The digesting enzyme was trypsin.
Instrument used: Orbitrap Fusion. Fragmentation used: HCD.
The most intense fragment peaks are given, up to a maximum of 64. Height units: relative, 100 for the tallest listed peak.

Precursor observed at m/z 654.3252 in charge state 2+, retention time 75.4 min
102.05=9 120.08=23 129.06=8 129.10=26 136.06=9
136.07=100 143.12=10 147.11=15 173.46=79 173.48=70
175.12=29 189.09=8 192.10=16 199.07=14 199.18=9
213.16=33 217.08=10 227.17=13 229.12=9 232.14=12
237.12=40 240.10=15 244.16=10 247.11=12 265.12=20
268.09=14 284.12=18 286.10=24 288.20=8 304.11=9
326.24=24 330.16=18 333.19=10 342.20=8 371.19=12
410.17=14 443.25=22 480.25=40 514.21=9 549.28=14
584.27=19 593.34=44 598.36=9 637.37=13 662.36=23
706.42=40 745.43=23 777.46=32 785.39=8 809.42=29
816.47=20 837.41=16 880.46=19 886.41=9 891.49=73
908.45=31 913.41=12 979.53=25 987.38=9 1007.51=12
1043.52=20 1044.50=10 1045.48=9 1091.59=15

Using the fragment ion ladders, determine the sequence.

Charge 2+ and m/z 654.3252 put the neutral mass of the precursor at 1306.636 Da.

The y ladder begins at 19.018 (water plus a proton) and is read from the C-terminus:
y1 175.12: +156.10 = R
y2 288.20: +113.08 = L/I
y4 549.28: +261.08 = tentatively C(+57.02) + T, or M(+15.99) + N, order unknown
y5 662.36: +113.08 = L/I
y6 809.42: +147.06 = F
y7 880.46: +71.04 = A
y8 1043.52: +163.06 = Y
Intact peptide (MH+) less the final y ion: 264.12 = tentatively T + Y, order unknown

Sequence with mass gaps: [gap 264.12]YAFL[gap 261.08]LR. Read L as L or I.

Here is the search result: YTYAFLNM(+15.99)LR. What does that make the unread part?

YT weighs 264.111, for the gap of 264.12.
NM(+15.99) weighs 261.078, for the gap of 261.08.
Whole peptide: calculated 1306.638 Da, measured 1306.636.

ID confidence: 99%
Explained peaks:
F immonium: 120.08
Y immonium: 136.07
y1+: 175.12
a2+: 237.12
b2-H2O+: 247.11
b2+: 265.12
y2+: 288.20
b3-H2O+: 410.17
y4+: 549.28
y5-CH4SO+: 598.36
y5+: 662.36
y6+: 809.42
y7+: 880.46
y8-CH4SO+: 979.53
y8+: 1043.52
Looks chimeric with: ESSINALIFTGR (2+), giving b2+ 217.08, y2+ 232.14, b3+ 304.11, y3+ 333.19, y4+ 480.25, y5+ 593.34, y6+ 706.42, y7+ 777.46, y8+ 891.49